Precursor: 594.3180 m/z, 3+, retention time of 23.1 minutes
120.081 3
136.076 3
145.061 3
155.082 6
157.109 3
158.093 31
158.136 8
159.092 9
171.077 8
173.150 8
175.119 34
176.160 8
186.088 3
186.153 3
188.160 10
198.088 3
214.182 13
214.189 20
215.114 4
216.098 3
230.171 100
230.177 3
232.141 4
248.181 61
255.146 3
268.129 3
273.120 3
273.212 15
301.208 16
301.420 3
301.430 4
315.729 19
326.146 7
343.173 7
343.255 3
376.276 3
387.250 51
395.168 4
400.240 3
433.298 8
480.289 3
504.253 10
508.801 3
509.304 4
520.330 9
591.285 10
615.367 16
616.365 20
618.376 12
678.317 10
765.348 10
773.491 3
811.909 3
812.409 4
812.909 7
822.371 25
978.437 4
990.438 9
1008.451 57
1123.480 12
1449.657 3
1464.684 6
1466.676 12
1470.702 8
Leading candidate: [+229.1629]-AK[+229.1629]DWGSSSGSQGR
Match probability: 99%
Close rivals: -
Theoretical neutral mass: 1779.9270 Da
Matched intensity: 58%
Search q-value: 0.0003
Protein match: Disks large homolog 4 (Dlg4, Q62108)
Organism: Mus musculus
Annotation:
230.17	cleaved tag
1008.45	y10
387.25	b3^2
175.12	y1
158.09	y1-NH3
822.37	y9
301.21	b1
273.21	a1
1123.48	y11
591.29	y6
678.32	y7
765.35	y8
504.25	y5
990.44	y10-H2O
159.09	Imm-W
343.17	y3-NH3
215.11	y2-NH3
232.14	y2
480.29	b4^2
216.10	internal SQ
198.09	internal SQ-H2O
145.06	internal GS
508.80	b5^2
186.09	internal QG
273.12	internal GSQ
773.49	b3
157.11	y1-H2O

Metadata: Sample origin: Mus musculus. The sample: run type: fraction series; material: hippocampus; time: 12 months of age; extract: RIPA-insoluble fraction (8 M urea, 2% SDS); tmt mix: wild type and N40K transgenic; fraction: 15. The sample was digested using trypsin. Note that the data were acquired on Q Exactive HF with HCD fragmentation.